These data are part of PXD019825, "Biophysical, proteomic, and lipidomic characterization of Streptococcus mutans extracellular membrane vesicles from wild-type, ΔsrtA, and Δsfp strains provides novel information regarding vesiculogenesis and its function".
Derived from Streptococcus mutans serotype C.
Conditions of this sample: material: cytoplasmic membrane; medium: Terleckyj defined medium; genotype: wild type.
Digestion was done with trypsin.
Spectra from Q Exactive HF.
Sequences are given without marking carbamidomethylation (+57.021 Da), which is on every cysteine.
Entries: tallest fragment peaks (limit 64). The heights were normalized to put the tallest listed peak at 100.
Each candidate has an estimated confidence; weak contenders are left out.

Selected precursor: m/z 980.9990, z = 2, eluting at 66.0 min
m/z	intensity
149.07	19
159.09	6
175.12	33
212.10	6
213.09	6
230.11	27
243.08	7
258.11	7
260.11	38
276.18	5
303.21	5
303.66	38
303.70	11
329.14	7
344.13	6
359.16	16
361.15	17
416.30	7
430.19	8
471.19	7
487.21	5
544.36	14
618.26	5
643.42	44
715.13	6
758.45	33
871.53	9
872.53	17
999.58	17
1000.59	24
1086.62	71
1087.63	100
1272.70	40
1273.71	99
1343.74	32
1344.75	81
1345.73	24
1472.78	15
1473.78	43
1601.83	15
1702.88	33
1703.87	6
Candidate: MQTQEAWSQIDVQLKR
Assignment confidence: high, 99%
Molecular formula: C84H137N25O27S
Theoretical neutral mass: 1959.9836 Da
Mass error: -0.1 ppm
Bonds covered: 14 of 15
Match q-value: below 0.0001
Order not shown by the fragments: M1-Q2
Peak identities: 159.09: W immonium, 175.12: y1, 243.08: b2-NH3, 260.11: b2, 303.21: y2, 329.14: internal QEA, 344.13: b3-NH3, 359.16: internal TQE, 361.15: b3, 416.30: y3, 430.19: internal TQEA, 487.21: internal QTQE, 544.36: y4, 618.26: b5, 643.42: y5, 758.45: y6, 871.53: y7, 999.58: y8, 1086.62: y9, 1272.70: y10, 1343.74: y11, 1472.78: y12